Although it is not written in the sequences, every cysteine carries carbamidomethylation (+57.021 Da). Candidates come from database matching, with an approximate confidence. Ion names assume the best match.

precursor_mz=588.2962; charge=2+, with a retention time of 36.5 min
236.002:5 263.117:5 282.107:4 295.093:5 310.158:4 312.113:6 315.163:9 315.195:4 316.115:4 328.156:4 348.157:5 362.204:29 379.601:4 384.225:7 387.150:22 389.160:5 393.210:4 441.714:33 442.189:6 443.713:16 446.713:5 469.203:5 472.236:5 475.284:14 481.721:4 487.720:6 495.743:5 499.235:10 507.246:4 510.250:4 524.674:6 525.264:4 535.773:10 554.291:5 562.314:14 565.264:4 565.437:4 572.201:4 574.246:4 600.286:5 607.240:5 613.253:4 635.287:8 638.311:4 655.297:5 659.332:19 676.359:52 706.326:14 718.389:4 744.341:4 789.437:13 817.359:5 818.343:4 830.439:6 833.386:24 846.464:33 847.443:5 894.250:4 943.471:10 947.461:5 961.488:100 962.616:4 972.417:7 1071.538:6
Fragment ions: 312.113 [b(3)-H2O] | 315.163 [int LNS] | 362.204 [y(4)] | 387.150 [b(4)] | 472.236 [y(10)-H2O^2] | 475.284 [y(5)] | 562.314 [y(6)] | 659.332 [y(7)-NH3] | 676.359 [y(7)] | 789.437 [y(8)] | 846.464 [y(9)] | 943.471 [y(10)-H2O] | 961.488 [y(10)]
Suggested sequence: DVDGLNSISAGK - secure, 99%
Modified residues: none | Precursor mass error: -4.4 ppm | Explained intensity: 50% | Backbone bonds with an ion: 7 of 11 | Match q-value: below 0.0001 | Source protein: C-1-tetrahydrofolate synthase, cytoplasmic (MTHFD1, A4FUD0) | Precursor neutral mass: 1174.578 Da | Order not shown by the fragments: D1-V2, S9-K12

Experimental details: The biological source of the sample is Bos taurus. Recorded for this sample: material: pool of 4 embryos; time: 8-12 cell stage. Protease: trypsin. MS/MS acquired on timsTOF.